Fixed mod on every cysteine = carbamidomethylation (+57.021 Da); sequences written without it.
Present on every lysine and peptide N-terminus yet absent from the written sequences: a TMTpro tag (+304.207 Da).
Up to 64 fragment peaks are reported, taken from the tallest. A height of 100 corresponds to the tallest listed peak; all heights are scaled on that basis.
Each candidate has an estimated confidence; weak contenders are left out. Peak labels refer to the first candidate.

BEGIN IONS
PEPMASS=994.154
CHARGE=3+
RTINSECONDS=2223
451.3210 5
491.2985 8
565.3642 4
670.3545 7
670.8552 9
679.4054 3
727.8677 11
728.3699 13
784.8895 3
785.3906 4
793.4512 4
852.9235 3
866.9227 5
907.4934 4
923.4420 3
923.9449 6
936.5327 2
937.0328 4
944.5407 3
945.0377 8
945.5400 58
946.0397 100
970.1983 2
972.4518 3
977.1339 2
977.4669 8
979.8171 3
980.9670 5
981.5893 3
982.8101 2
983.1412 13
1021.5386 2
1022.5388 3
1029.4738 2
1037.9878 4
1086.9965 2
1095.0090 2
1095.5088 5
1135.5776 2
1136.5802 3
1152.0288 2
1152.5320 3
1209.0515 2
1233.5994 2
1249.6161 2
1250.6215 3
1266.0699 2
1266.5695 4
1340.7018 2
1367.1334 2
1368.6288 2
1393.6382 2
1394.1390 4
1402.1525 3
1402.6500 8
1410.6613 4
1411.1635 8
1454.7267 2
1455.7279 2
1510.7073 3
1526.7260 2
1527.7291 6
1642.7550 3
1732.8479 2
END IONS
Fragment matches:
- y1, 451.3210
- b3++, 491.2985
- y2, 565.3642
- b6++, 670.3545
- b6++ isotope, 670.8552
- y3, 679.4054
- b7++, 727.8677
- b7++ isotope, 728.3699
- b8++, 784.8895
- b8++ isotope, 785.3906
- y4, 793.4512
- y5, 907.4934
- b10++, 923.4420
- b10++ isotope, 923.9449
- b3, 981.5893
- y6, 1021.5386
- y7, 1135.5776
- y8, 1249.6161
- y8 isotope, 1250.6215
- b7, 1454.7267
- b7 isotope, 1455.7279
- y10, 1526.7260
Proposed sequence: KEDNEDDNYNNNNNNNK, probability 0.99
Mods: only the fixed ones | Formula: C103[13C]21H193N31[15N]6O47 | Intensity explained: 25% | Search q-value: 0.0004 | Source protein: Uncharacterized protein (PF3D7_1206300, A0A143ZZM5) | Measured neutral mass: 2979.440 Da

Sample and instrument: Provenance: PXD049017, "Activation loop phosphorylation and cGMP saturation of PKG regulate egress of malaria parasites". Organism: Plasmodium falciparum 3D7. Sample conditions: strain: 3D7; material: schizonts; treatment: compound 2 for 2 h then washout for 15 min; extract: phosphopeptides (SMOAC TiO2 and Fe-NTA), high pH reversed-phase fraction; tmt mix: PKG-GFP control, pkg T695A and pkg T695E lines (rapamycin treated), 3 biological x 2 technical replicates; fraction: 4. Digestion: trypsin. For these measurements the instrument was Orbitrap Eclipse and fragmentation was done by CID.